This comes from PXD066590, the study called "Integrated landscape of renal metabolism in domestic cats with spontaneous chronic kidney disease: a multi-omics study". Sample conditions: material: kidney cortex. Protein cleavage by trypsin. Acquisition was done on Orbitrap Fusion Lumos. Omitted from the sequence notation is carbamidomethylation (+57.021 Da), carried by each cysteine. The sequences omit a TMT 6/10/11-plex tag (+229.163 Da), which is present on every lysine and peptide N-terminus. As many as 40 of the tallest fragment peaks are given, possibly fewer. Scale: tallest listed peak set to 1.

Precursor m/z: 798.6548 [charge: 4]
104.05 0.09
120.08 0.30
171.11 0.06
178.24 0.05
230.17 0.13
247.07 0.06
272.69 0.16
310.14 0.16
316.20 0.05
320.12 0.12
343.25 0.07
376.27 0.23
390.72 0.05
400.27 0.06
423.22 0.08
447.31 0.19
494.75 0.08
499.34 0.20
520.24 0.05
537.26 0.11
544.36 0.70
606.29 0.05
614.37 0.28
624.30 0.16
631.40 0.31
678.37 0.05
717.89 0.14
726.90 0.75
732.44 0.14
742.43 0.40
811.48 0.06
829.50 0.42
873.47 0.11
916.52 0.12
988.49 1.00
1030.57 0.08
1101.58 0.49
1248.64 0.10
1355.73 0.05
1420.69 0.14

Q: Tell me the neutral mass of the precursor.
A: (m/z − 1.00728) × 4 = 3190.590 Da.

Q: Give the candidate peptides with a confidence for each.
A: LGVDQMDLFGDMSTPPDLNSPTSPAK (99%)

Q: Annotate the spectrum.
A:
* 988.49 = b7
* 726.90 = y12 2+
* 544.36 = y3
* 1101.58 = b8
* 829.50 = y6
* 742.43 = b5
* 631.40 = y4
* 120.08 = F immonium
* 614.37 = b4
* 376.27 = y1
* 499.34 = b3
* 447.31 = y2
* 272.69 = y3 2+
* 310.14 = internal PPD
* 624.30 = internal PPDLNS
* 717.89 = y12-H2O 2+
* 1420.69 = b11
* 732.44 = y5
* 230.17 = tag ion
* 916.52 = y7
* 320.12 = internal FGD
* 537.26 = internal PPDLN
* 873.47 = b6
* 1248.64 = b9
* 104.05 = M immonium
* 1030.57 = y8
* 423.22 = internal PPDL
* 343.25 = b1
* 247.07 = internal MD
* 811.48 = y6-H2O
* 400.27 = b2
* 316.20 = y4 2+
* 678.37 = y11 2+
* 1355.73 = y11